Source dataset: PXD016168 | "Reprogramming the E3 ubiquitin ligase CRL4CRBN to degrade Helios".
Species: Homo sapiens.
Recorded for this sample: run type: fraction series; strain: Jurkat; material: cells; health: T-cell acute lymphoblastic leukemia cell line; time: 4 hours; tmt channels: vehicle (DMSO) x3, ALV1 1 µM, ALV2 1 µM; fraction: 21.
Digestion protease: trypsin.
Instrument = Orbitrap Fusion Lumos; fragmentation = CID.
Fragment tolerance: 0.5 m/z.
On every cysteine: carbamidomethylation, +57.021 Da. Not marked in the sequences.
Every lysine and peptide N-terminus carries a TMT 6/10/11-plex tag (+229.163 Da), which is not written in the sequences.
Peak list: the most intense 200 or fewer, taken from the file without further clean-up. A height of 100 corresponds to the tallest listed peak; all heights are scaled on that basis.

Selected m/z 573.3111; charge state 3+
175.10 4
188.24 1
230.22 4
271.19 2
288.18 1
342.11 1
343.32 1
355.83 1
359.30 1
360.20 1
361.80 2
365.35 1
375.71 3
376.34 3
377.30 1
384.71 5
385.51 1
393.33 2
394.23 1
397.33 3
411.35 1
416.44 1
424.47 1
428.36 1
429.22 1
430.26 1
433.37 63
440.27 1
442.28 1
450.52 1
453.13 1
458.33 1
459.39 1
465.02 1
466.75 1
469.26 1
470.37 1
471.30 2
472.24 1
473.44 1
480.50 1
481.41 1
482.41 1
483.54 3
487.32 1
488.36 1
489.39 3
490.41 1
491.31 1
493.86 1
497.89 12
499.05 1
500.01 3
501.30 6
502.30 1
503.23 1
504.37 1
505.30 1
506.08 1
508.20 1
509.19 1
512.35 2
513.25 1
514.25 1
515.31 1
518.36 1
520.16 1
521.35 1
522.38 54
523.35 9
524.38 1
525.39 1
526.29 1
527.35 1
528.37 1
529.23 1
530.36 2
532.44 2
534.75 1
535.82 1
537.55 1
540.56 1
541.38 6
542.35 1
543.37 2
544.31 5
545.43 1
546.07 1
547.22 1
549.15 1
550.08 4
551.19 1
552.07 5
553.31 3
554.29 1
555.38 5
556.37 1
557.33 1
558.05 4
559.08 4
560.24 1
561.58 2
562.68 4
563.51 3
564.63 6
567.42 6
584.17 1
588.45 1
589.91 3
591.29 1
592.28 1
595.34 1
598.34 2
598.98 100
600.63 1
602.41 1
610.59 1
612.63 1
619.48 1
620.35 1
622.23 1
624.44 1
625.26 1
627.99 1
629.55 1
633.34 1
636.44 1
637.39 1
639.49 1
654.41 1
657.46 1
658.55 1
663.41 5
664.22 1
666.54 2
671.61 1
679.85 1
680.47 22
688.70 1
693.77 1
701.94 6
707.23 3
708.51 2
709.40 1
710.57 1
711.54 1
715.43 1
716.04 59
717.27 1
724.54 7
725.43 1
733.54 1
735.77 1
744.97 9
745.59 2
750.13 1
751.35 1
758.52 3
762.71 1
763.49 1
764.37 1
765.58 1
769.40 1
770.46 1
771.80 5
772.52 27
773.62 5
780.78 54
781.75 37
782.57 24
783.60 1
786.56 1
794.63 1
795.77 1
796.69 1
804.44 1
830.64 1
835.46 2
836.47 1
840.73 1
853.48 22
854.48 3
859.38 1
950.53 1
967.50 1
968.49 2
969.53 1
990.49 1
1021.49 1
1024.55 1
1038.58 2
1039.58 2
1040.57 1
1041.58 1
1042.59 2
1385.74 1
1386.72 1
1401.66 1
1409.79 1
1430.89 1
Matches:
1) YKDESDYALR	99%
Modified residues: only the fixed ones
Monoisotopic mass: 1716.9088 Da
Precursor mass error: +1.5 ppm
Explained intensity: 54%
Bonds covered: 9 of 9
Source protein: Protein SPT2 homolog (SPTY2D1, Q68D10)
Residues: 630-639
Identified fragments:
| m/z | ion |
|---|---|
| 175.10 | y1 |
| 522.38 | y4 |
| 724.54 | y6 |
| 853.48 | y7 |
| 968.49 | y8 |
| 663.41 | y9^2 |
| 433.37 | b3^2 |
| 497.89 | b4^2 |
| 541.38 | b5^2 |
| 598.98 | b6^2 |
| 680.47 | b7^2 |
| 716.04 | b8^2 |
| 772.52 | b9^2 |
| 835.46 | y7-18 |
| 589.91 | b6-18^2 |
| 523.35 | y4 iso1 |
| 725.43 | y6 iso1 |
| 836.47 | y7-18 iso1 |
| 854.48 | y7 iso1 |
| 969.53 | y8 iso1 |